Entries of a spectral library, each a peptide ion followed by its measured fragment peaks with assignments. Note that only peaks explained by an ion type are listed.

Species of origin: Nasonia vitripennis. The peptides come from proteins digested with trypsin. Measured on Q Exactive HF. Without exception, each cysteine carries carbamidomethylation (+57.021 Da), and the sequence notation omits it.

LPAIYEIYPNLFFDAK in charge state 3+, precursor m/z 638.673
136.075|100 imm Y
687.369|58 b6
951.492|55 y8
627.312|32 y5
218.149|31 y2
800.454|27 b7
574.286|26 int. PAIYE
212.103|26 int. PN
480.246|20 y4
854.438|20 y7
740.394|19 y6
282.181|19 b3
476.249|14 y8²⁺
406.197|13 int. IYE
325.186|13 int. PNL
734.352|11 int. PNLFFD
445.242|10 int. PAIY
169.097|10 int. PA
934.469|9 y8-NH3
772.463|9 a7
659.376|8 a6
333.177|8 y3
147.113|7 y1
395.265|7 b4
558.334|6 b5
963.515|6 b8
519.278|6 int. IYEI
367.268|5 a4
293.112|5 int. YE
184.108|4 int. PN-CO
472.254|4 int. PNLF
569.259|4 int. YEIY
200.139|4 y2-H2O
410.171|4 int. FFD
1114.553|4 y9
669.360|4 b6-H2O
530.333|2 a5
261.159|2 int. LF
375.204|2 int. NLF
837.406|2 y7-NH3
254.186|2 a3
933.477|2 y8-H2O
233.164|2 int. LF-CO
211.144|2 b2
467.738|2 y8-NH3²⁺
Reliability: very strong